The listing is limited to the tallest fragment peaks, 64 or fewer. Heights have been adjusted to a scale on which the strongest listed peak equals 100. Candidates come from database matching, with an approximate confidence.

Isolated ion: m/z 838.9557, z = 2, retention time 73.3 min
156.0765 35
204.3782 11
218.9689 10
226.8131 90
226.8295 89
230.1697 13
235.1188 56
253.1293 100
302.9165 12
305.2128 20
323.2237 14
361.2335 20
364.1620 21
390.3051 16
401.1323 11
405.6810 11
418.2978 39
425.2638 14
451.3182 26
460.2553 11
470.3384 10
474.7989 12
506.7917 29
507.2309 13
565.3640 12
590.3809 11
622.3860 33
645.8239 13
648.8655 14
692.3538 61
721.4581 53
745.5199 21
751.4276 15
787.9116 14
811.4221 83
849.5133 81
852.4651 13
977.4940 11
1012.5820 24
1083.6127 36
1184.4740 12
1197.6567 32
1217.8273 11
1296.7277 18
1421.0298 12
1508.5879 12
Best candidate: [TMTpro]-LFGVQYANVQPH
Probability correct: 0.99
Alternative assignments: none
Modified residues: a TMTpro tag on the N-terminus
Theoretical neutral mass: 1675.9007 Da
Intensity explained: 45%
Bonds covered: 11 of 11
From protein: Serine hydroxymethyltransferase (glyA, Q6MLK1)
Residues: 85-96
Specificity: one end was not made by the enzyme
Order not shown by the fragments: none
Assignments:
y_1+	156.0765
y_2+	253.1293
b_1+	418.2978
b_2+	565.3640
b_3+	622.3860
b_4+	721.4581
b_5+	849.5133
b_6+	1012.5820
b_7+	1083.6127
b_8+	1197.6567
b_9+	1296.7277
y_2-H2O+	235.1188
y_3-NH3+	364.1620
a_1+	390.3051
intact tag	305.2128

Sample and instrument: Protease: trypsin. Spectra from Orbitrap Fusion Lumos.